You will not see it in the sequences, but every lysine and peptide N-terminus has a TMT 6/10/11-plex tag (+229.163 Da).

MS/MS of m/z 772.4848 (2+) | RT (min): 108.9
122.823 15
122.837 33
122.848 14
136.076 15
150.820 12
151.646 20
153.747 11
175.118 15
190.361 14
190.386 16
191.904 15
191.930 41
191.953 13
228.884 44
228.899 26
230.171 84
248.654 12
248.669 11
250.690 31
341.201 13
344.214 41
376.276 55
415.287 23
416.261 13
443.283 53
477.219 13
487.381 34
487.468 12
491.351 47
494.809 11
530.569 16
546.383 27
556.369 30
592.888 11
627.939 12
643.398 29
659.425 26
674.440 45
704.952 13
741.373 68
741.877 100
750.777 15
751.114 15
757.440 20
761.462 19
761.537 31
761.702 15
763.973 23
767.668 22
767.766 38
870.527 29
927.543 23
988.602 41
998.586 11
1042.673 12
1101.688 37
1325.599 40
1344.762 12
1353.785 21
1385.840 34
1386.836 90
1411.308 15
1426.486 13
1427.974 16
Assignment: NVISNIGAGLK
Chance of being right: 99%
Runners-up: none close
Modifications: only the fixed ones | Error: +3.3 ppm | Observed mass: 1542.955 Da | Residues the ladder does not order: G9-L10
Labelled peaks: intact tag (230.171); b1 (344.214); y1 (376.276); a2 (415.287); b2 (443.283); y8^2+ (494.809); y3 (546.383); b3 (556.369); b4 (643.398); y5 (674.440); b5 (757.440); p-NH3^2+ (763.973); b6 (870.527); b7 (927.543); y8 (988.602); b8 (998.586); y9 (1101.688)

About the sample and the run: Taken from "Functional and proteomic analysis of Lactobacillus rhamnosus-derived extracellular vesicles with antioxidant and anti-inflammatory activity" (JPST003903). Source species: Lacticaseibacillus rhamnosus. Sample details: strain: BS-Pro-8 (KCTC 15876BP); material: bacterial vesicles (extracellular vesicles and cell-derived vesicles, pooled); method: TMT 6-plex, nano-LC C18, Orbitrap Exploris 480; tmt channels: extracellular vesicles and cell-derived vesicles. Digestion: trypsin. Ion dissociation was performed by HCD.